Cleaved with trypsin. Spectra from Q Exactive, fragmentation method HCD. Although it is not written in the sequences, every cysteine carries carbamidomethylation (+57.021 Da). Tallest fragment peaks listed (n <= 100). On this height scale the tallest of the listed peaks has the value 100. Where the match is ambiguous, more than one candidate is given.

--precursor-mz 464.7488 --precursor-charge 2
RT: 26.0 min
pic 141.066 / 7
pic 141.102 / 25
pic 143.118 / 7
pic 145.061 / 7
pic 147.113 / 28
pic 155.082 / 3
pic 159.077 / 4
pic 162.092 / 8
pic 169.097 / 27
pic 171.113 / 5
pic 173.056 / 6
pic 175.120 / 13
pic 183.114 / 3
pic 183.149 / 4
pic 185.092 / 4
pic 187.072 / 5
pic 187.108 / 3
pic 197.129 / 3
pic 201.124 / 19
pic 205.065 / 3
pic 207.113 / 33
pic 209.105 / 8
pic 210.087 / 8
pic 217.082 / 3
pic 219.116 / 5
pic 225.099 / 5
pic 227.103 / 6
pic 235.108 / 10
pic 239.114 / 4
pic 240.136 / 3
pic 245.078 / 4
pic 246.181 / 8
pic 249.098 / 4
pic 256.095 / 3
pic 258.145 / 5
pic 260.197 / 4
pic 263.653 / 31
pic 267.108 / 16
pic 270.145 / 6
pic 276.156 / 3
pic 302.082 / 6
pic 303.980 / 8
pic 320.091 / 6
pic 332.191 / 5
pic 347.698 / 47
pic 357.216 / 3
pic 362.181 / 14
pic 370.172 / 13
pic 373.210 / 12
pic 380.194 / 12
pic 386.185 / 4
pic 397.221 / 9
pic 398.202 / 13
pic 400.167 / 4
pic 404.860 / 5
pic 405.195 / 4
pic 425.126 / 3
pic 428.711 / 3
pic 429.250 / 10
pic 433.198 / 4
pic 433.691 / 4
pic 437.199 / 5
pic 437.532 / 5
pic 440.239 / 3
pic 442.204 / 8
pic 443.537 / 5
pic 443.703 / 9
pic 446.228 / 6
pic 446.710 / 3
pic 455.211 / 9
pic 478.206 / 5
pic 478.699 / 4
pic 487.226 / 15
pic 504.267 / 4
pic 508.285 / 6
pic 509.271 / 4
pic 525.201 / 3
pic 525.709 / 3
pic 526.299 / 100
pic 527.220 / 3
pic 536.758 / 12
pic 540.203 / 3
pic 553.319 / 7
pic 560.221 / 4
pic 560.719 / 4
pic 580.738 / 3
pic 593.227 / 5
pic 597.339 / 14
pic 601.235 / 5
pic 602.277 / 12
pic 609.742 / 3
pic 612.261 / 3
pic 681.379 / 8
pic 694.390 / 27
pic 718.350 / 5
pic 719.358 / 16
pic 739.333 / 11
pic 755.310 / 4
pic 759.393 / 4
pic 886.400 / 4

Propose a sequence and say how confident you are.
FSPAPPANK, probability 0.99

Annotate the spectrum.
147.113: y1 +K
332.191: y3 +AN
429.250: y4 +P
526.299: y5 +P
263.653: y5^2
597.339: y6 +A
694.390: y7 +P
347.698: y7^2
235.108: b2 +FS
509.271: y5-NH3
207.113: a2
380.194: internal PPAN

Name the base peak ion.
The m/z 526.299 peak is y5, meaning the last 5 residues (PPANK), charge 1+.